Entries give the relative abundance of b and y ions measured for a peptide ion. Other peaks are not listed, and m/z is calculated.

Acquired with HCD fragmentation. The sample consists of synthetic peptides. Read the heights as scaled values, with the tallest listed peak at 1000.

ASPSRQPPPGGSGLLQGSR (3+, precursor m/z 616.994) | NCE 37
159.076, 215 = b_2
175.119, 100 = y_1
256.129, 13 = b_3
262.151, 21 = y_2
280.661, 27 = y_5^2
314.164, 81 = b_6^2
319.172, 201 = y_3
362.690, 154 = b_7^2
411.217, 138 = b_8^2
447.231, 355 = y_4
459.743, 11 = b_9^2
499.262, 191 = b_5
514.778, 117 = y_11^2
516.765, 15 = b_11^2
560.315, 426 = y_5
563.304, 378 = y_12^2
588.791, 27 = b_13^2
611.831, 107 = y_13^2
627.321, 508 = b_6
645.333, 16 = b_14^2
673.399, 86 = y_6
724.374, 58 = b_7
730.421, 228 = y_7
753.910, 47 = y_15^2
797.426, 142 = y_16^2
817.453, 151 = y_8
821.426, 16 = b_8
837.932, 42 = b_18^2
845.953, 699 = y_17^2
874.474, 219 = y_9
889.469, 23 = y_18^2
931.496, 512 = y_10
975.501, 26 = b_10
1028.548, 1000 = y_11
1032.522, 20 = b_11
1119.554, 14 = b_12
1125.601, 221 = y_12
1176.576, 38 = b_13
1222.654, 103 = y_13
1350.712, 19 = y_14

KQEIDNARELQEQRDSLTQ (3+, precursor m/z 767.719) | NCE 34
147.076, 499 = y_1
248.124, 416 = y_2
257.161, 184 = b_2
361.208, 14 = y_3
386.203, 112 = b_3
400.201, 14 = b_7^2
448.240, 8 = y_4
478.251, 12 = b_8^2
499.287, 27 = b_4
542.773, 20 = b_9^2
599.315, 11 = b_10^2
614.314, 44 = b_5
663.344, 22 = b_11^2
719.368, 155 = y_6
727.865, 22 = b_12^2
728.357, 19 = b_6
751.882, 35 = y_12^2
787.400, 91 = y_13^2
791.895, 14 = b_13^2
799.394, 115 = b_7
844.422, 634 = y_14^2
847.427, 180 = y_7
869.945, 12 = b_14^2
901.935, 282 = y_15^2
927.459, 47 = b_15^2
958.477, 423 = y_16^2
970.975, 12 = b_16^2
976.469, 66 = y_8
1022.998, 1000 = y_17^2
1027.517, 20 = b_17^2
1078.041, 212 = b_18^2
1084.538, 9 = b_9
1087.028, 660 = y_18^2
1104.528, 45 = y_9
1197.622, 10 = b_10
1217.612, 30 = y_10

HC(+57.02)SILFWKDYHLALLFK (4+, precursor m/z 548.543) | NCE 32
147.113, 609 = y_1
294.181, 797 = y_2
298.097, 512 = b_2
306.152, 100 = b_5^2
385.129, 200 = b_3
407.265, 259 = y_3
421.268, 212 = y_7^2
478.603, 102 = y_11^3
496.568, 454 = b_11^3
498.213, 944 = b_4
502.800, 604 = y_8^2
520.349, 426 = y_4
527.626, 63 = y_12^3
534.263, 110 = b_12^3
557.942, 698 = b_13^3
560.313, 114 = y_9^2
591.386, 824 = y_5
594.287, 639 = b_9^2
595.636, 207 = b_14^3
611.297, 1000 = b_5
624.361, 540 = y_10^2
675.819, 339 = b_10^2
685.369, 110 = y_16^3
704.471, 602 = y_6
717.401, 498 = y_11^2
744.348, 944 = b_11^2
758.365, 562 = b_6
790.935, 397 = y_12^2
836.409, 203 = b_13^2
841.529, 74 = y_7
847.477, 190 = y_13^2
892.951, 183 = b_14^2
944.445, 87 = b_7
1004.593, 85 = y_8
1119.620, 255 = y_9

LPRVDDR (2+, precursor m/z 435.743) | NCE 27
175.119, 720 = y_1
290.146, 984 = y_2
330.675, 41 = y_5^2
367.245, 40 = b_3
379.201, 123 = y_6^2
504.241, 60 = y_4
581.341, 1000 = b_5
696.367, 573 = b_6

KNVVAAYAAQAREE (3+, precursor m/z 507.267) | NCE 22
148.060, 83 = y_1
252.624, 5 = y_4^2
256.663, 7 = b_5^2
277.103, 34 = y_2
292.182, 47 = b_6^2
316.654, 290 = y_5^2
342.214, 28 = b_3
352.172, 503 = y_6^2
373.713, 474 = b_7^2
387.691, 250 = y_7^2
409.232, 1000 = b_8^2
433.204, 280 = y_3
441.282, 60 = b_4
444.751, 349 = b_9^2
469.222, 153 = y_8^2
504.241, 974 = y_4
504.741, 20 = y_9^2
508.780, 80 = b_10^2
512.319, 125 = b_5
540.259, 9 = y_10^2
544.298, 47 = b_11^2
583.356, 831 = b_6
622.349, 135 = b_12^2
632.300, 953 = y_5
686.870, 80 = b_13^2
703.337, 748 = y_6
746.420, 686 = b_7
774.374, 289 = y_7
817.457, 482 = b_8
888.494, 103 = b_9
937.437, 29 = y_8
1008.474, 3 = y_9
1016.552, 4 = b_10

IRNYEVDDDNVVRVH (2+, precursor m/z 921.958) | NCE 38
156.077, 896 = y_1
255.145, 346 = y_2
270.192, 321 = b_2
384.235, 140 = b_3
411.246, 151 = y_3
445.722, 33 = b_7^2
510.315, 106 = y_4
547.299, 81 = b_4
560.749, 39 = b_9^2
609.383, 114 = y_5
617.770, 101 = b_10^2
667.305, 100 = b_11^2
676.341, 438 = b_5
723.426, 1000 = y_6
775.410, 205 = b_6
794.889, 580 = b_13^2
838.453, 548 = y_7
844.424, 113 = b_14^2
890.437, 814 = b_7
953.480, 512 = y_8
1005.464, 699 = b_8
1068.507, 258 = y_9
1120.491, 798 = b_9
1167.575, 292 = y_10
1234.533, 433 = b_10
1296.618, 171 = y_11
1333.602, 143 = b_11
1432.670, 85 = b_12
1459.681, 139 = y_12
1573.724, 168 = y_13